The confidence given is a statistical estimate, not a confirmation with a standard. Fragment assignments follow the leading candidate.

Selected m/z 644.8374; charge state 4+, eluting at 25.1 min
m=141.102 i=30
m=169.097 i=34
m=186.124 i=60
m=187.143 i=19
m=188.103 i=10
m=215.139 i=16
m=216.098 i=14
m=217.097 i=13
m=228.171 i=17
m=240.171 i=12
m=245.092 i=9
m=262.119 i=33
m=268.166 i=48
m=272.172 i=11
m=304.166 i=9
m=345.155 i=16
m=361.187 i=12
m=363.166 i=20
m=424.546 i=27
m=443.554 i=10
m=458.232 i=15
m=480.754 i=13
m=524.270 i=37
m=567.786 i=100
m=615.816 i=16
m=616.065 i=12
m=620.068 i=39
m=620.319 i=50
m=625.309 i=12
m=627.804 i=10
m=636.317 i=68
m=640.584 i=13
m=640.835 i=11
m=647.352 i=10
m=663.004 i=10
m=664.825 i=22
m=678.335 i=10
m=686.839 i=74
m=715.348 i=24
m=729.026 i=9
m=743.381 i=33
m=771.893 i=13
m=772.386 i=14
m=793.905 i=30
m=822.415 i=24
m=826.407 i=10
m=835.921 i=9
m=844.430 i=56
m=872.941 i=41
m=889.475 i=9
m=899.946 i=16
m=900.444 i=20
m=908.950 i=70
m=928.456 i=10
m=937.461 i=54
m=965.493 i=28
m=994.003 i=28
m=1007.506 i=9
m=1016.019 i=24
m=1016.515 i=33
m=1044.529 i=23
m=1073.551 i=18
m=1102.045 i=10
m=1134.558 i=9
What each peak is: nothing assigned
Best match: unassigned
Observed mass: 2575.320 Da

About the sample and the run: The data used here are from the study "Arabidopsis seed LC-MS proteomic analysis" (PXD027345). The sample was sourced from Arabidopsis thaliana. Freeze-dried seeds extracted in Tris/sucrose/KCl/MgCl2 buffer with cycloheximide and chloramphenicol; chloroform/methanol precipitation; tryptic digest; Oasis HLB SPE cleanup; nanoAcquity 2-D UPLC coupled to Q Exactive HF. Sample details: strain: Columbia-0; material: germinating seeds; genotype: wild type; extract: total protein, chloroform/methanol precipitation, tryptic digest. Protein digestion was performed with trypsin. The fragmentation method was HCD, and the measurements were made on Q Exactive HF.